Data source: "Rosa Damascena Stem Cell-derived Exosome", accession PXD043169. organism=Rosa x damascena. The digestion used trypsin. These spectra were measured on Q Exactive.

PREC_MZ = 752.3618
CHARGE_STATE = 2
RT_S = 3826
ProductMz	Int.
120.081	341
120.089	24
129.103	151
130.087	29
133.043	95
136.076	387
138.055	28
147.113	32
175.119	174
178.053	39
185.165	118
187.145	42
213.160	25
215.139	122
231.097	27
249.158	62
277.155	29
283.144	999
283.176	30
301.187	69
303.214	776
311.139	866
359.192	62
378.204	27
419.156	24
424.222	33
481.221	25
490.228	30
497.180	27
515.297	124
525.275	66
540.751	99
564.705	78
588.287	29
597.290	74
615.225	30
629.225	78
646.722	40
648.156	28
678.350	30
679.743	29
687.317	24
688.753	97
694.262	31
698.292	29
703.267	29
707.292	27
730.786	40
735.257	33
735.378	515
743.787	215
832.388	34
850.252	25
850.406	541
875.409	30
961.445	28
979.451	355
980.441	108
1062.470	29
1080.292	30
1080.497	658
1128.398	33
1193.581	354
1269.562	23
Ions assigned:
| m/z | ion |
|---|---|
| 120.08 | immonium F |
| 136.08 | immonium Y |
| 175.12 | y1 |
| 187.15 | internal-IT-CO |
| 215.14 | internal-IT |
| 231.10 | internal-TE |
| 249.16 | internal-YI-CO |
| 277.16 | internal-YI |
| 283.14 | a2 |
| 303.21 | y2 |
| 311.14 | b2 |
| 359.19 | y6-H2O++ |
| 378.20 | internal-YIT |
| 424.22 | b3 |
| 481.22 | y8-H2O++ |
| 490.23 | y8++ |
| 515.30 | y4 |
| 525.28 | b4 |
| 540.75 | y9++ |
| 588.29 | y10-H2O++ |
| 597.29 | y10++ |
| 735.38 | y6 |
| 832.39 | y7-H2O |
| 850.41 | y7 |
| 961.45 | y8-H2O |
| 979.45 | y8 |
| 1080.50 | y9 |
| 1193.58 | y10 |
Possible sequences: {"FYITEN(deam)GYPDKR": "99%"}
Modified residues: deamidation on N6; Calculated mass: 1502.7042 Da; Precursor mass error: +3.2 ppm; Intensity explained: 79%; Bonds covered: 8 of 11; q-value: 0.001; Protein match: Putative beta-glucosidase (RchiOBHm_Chr2g0174751, A0A2P6S6A5); Residues: 469-480; Measured neutral mass: 1502.709 Da